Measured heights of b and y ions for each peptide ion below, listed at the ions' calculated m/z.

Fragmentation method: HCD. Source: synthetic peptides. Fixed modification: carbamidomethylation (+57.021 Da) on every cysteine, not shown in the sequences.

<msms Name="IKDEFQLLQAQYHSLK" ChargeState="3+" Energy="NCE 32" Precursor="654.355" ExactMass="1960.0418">
<x>147.113 242.186 242.648 260.197 317.166 324.179 347.229 357.213 381.195 388.208 423.727 437.737 484.288 486.256 487.756 494.279 544.298 558.308 593.827 600.840 647.351 664.870 761.383 775.410 846.447 860.439 874.467 924.486 974.505 987.551 1087.589 1115.609 1186.647 1200.674 1328.732 1477.769</x>
<intensity>270 230 10 100 20 40 450 120 250 20 170 140 500 100 80 50 100 30 30 50 500 50 639 350 999 240 669 190 679 140 340 20 20 150 40 20</intensity>
<ann>"y1+" "b2+" "y4++" "y2+" "b5++" "y5++" "y3+" "b3+" "b6++" "y6++" "y7++" "b7++" "y4+" "b4+" "y8++" "b8++" "y9++" "b9++" "b10++" "y10++" "y5+" "y11++" "b6+" "y6+" "y7+" "y14++" "b7+" "y15++" "y8+" "b8+" "y9+" "b9+" "b10+" "y10+" "y11+" "b12+"</ann>
</msms>

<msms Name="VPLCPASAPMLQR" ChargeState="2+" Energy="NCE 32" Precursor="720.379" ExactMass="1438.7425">
<x>175.119 197.128 303.178 310.213 470.243 485.761 565.776 644.355 670.844 715.392 796.402 802.424 873.461 970.514 1130.545 1243.629</x>
<intensity>160 160 10 80 160 50 100 140 110 70 20 100 90 999 170 100</intensity>
<ann>"y1+" "b2+" "y2+" "b3+" "b4+" "y9++" "y10++" "y5+" "y12++" "y6+" "b8+" "y7+" "y8+" "y9+" "y10+" "y11+"</ann>
</msms>

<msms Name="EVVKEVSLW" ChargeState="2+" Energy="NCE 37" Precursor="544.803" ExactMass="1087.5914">
<x>205.097 229.118 318.181 328.187 456.282 585.324 684.393 761.419 771.425 860.488 884.509</x>
<intensity>999 260 130 50 80 120 60 40 70 40 30</intensity>
<ann>"y1+" "b2+" "y2+" "b3+" "b4+" "b5+" "b6+" "y6+" "b7+" "y7+" "b8+"</ann>
</msms>

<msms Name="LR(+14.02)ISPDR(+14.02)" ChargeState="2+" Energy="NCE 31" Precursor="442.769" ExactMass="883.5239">
<x>189.135 284.208 386.227 397.292 401.214 484.324 488.246 601.330 696.404</x>
<intensity>999 50 40 10 110 150 290 619 759</intensity>
<ann>"y1+" "b2+" "y6++" "b3+" "y3+" "b4+" "y4+" "y5+" "b6+"</ann>
</msms>

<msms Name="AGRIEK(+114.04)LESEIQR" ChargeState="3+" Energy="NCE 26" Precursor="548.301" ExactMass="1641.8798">
<x>175.119 285.167 303.178 316.672 385.219 398.251 416.262 441.761 506.283 527.294 545.304 549.799 558.804 614.320 632.336 734.891 761.379 769.432 874.463 882.516</x>
<intensity>60 40 110 20 230 20 160 340 390 230 220 100 70 100 999 30 689 160 170 90</intensity>
<ann>"y1+" "b3+" "y2+" "y5++" "b6++" "b4+" "y3+" "b7++" "b8++" "b5+" "y4+" "b9++" "y8++" "b10++" "y5+" "b12++" "y6+" "b6+" "y7+" "b7+"</ann>
</msms>

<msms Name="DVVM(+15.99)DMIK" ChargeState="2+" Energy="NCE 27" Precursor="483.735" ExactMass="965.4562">
<x>147.113 215.103 260.197 314.171 376.688 391.237 426.222 461.206 506.264 576.233 653.300 707.274 752.368</x>
<intensity>74 340 32 32 276 32 21 11 96 21 383 11 999</intensity>
<ann>"y1+" "b2+" "y2+" "b3+" "y6++" "y3+" "y7++" "b4+" "y4+" "b5+" "y5+" "b6+" "y6+"</ann>
</msms>

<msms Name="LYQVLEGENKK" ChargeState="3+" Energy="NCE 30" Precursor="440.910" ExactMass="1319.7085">
<x>147.113 275.208 277.155 288.161 352.682 389.251 405.213 409.224 458.759 504.282 518.293 522.788 575.315 604.320 704.357 817.441 916.510</x>
<intensity>240 120 260 100 60 210 400 210 150 170 90 270 919 370 939 999 659</intensity>
<ann>"y1+" "y2+" "b2+" "y5++" "y6++" "y3+" "b3+" "y7++" "y8++" "b4+" "y4+" "y9++" "y5+" "y10++" "y6+" "y7+" "y8+"</ann>
</msms>

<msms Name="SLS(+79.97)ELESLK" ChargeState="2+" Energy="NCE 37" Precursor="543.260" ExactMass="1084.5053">
<x>147.113 201.123 260.197 347.229 476.271 589.356 718.398 885.396</x>
<intensity>809 769 390 829 659 999 470 380</intensity>
<ann>"y1+" "b2+" "y2+" "y3+" "y4+" "y5+" "y6+" "y7+"</ann>
</msms>